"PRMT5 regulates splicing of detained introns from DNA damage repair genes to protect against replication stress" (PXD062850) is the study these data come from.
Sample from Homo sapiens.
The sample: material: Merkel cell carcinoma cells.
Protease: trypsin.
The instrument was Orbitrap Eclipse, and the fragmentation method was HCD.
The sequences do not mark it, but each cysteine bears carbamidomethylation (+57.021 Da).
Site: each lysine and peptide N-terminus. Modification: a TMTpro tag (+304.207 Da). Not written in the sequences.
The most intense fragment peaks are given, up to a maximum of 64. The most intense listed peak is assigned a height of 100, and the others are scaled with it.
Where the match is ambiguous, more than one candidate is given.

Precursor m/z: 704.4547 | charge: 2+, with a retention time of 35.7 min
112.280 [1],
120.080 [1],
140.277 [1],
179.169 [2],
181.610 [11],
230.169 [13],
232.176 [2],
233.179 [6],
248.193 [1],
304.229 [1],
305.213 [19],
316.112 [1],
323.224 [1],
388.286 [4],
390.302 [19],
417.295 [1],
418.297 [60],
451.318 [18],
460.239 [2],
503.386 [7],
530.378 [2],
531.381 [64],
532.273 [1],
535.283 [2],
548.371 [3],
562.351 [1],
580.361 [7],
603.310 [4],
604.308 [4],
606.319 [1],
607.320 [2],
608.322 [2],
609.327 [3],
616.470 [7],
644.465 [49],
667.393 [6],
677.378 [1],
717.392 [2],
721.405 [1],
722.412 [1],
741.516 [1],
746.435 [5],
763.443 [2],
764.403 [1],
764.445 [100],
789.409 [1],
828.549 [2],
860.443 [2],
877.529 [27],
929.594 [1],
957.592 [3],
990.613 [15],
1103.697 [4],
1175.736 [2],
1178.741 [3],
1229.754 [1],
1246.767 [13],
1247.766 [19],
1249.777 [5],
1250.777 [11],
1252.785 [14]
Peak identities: y1+ +K 451.32 | y2+ +E 580.36 | y3+ +S 667.39 | y4+ +P 764.45 | y5+ +L 877.53 | y6+ +L 990.61 | b1+ +I 418.30 | b2+ +L 531.38 | b3+ +L 644.47 | b4+ +P 741.52 | b5+ +S 828.55 | b6+ +E 957.59 | y2-H2O+ 562.35 | y4-H2O+ 746.44 | a1+ 390.30 | a2+ 503.39 | a3+ 616.47 | a6+ 929.59 | whole tag 305.21
First choice: ILLPSEK (confidence 0.60); else LILPSEK (confidence 0.40)
The sequence fits with Ile and with Leu.